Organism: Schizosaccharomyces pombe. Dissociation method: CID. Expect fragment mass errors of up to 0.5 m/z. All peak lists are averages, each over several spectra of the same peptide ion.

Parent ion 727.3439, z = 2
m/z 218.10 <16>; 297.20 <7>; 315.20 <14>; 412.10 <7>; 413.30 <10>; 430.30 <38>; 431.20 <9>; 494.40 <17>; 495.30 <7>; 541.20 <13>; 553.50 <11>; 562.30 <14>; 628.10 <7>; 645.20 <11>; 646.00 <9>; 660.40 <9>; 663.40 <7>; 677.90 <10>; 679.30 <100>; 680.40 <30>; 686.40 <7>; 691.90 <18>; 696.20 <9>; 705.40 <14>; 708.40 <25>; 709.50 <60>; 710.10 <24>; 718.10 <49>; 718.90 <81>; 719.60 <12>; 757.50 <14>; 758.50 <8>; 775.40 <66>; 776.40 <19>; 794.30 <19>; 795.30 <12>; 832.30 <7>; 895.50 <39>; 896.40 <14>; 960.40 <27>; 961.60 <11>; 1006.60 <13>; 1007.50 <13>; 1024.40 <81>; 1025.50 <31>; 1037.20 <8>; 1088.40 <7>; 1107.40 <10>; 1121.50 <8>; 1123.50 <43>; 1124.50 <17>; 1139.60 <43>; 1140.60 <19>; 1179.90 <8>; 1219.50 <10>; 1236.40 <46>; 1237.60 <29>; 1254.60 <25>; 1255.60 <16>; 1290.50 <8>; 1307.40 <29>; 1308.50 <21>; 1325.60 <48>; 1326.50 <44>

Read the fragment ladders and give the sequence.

The precursor appears at m/z 727.3439 with charge 2+; its neutral mass is 1452.673 Da.

Starting from water plus a proton (19.018), the y series reads from the C-terminus:
y2 218.10: +199.08 = a gap consistent with A + K/Q
y4 494.40: +276.30 = a gap consistent with E + F, or E + M(+15.99), or L/I + Y
y6 679.30: +184.90 = a gap consistent with A + N, or G + K/Q
y7 794.30: +115.00 = D
y8 895.50: +101.20 = T
y9 1024.40: +128.90 = E
y10 1139.60: +115.20 = D
y11 1254.60: +115.00 = D
y12 1325.60: +71.00 = A
MH+ minus the last y ion: 128.08 = K/Q

Beginning at a proton (1.007), read the b ions from the N-terminus:
b ion 315.20: +314.19 = a gap consistent with K/Q + W
b ion 430.30: +115.10 = D
b ion 660.40: +230.10 = a gap consistent with D + D, or E + T, or M + V
b ion 775.40: +115.00 = D
b ion 832.30: +56.90 = G
b ion 960.40: +128.10 = K/Q
b ion 1123.50: +163.10 = Y
b ion 1236.40: +112.90 = L/I
Between the last b ion and the whole peptide (MH+ - H2O): 199.27 = a gap consistent with A + K/Q

Partial sequence: (K/Q)ADDETDG(K/Q)YL[199.08]. L is written for L/I.

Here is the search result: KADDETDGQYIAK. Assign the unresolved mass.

Gap 199.08 -> AK (199.132)
Peptide mass: 1452.673 Da (calculated).

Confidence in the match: confident, 99%
Fragment matches:
218.10: y(2)
297.20: b(3)-H2O
315.20: b(3)
412.10: b(4)-H2O
413.30: b(4)-NH3
430.30: b(4)
431.20: b(4) isotope
494.40: y(4)
495.30: y(4) isotope
541.20: b(5)-H2O
628.10: y(11)++
660.40: b(6)
663.40: y(12)++
679.30: y(6)
680.40: y(6) isotope
718.10: parent-H2O++
775.40: b(7)
776.40: b(7) isotope
794.30: y(7)
795.30: y(7) isotope
832.30: b(8)
895.50: y(8)
896.40: y(8) isotope
960.40: b(9)
961.60: b(9) isotope
1024.40: y(9)
1025.50: y(9) isotope
1121.50: y(10)-H2O
1123.50: b(10)
1124.50: b(10) isotope
1139.60: y(10)
1140.60: y(10) isotope
1219.50: b(11)-NH3
1236.40: b(11)
1237.60: b(11) isotope
1254.60: y(11)
1255.60: y(11) isotope
1290.50: b(12)-NH3
1325.60: y(12)
1326.50: y(12) isotope